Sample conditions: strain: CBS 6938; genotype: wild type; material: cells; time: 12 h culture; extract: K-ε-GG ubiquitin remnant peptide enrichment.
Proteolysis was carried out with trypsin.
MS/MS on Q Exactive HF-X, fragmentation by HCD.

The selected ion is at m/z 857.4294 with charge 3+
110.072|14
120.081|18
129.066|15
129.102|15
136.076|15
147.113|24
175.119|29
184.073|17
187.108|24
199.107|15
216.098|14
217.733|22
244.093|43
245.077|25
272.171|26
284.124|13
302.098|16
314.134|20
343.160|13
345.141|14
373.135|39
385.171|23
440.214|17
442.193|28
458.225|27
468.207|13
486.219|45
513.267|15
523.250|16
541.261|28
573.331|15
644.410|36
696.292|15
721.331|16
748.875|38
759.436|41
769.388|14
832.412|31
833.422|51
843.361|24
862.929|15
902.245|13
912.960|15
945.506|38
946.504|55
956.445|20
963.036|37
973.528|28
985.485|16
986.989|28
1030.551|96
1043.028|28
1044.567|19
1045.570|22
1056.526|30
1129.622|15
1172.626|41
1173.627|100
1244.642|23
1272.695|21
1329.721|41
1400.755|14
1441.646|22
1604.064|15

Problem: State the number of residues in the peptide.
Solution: The peptide is 24 residues long.

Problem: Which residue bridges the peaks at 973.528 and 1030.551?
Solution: Gap: 57.023 | Match: glycine (G) | Residue mass: 57.021

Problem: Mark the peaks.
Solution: 147.113 = y(1) +K, 644.410 = y(5), 759.436 = y(6) +D, 973.528 = y(8) +DV, 1030.551 = y(9) +G, 1129.622 = y(10) +V, 1244.642 = y(11) +D, 912.960 = y(17)++, 1043.028 = y(19)++ +LF, 129.066 = b(2) +AG, 244.093 = b(3) +D, 373.135 = b(4) +E, 486.219 = b(5) +I, 1441.646 = b(14), 721.331 = b(14)++, 129.102 = y(1)-H2O, 468.207 = b(5)-H2O, 216.098 = a(3), 345.141 = a(4), 458.225 = a(5), 302.098 = internal GDE, 343.160 = internal EGGV, 110.072 = imm(H), 120.081 = imm(F)

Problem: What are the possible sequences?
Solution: AGDEILFTHEGGVDVGDVDAK[GG]ALK
Chance of being right: 0.99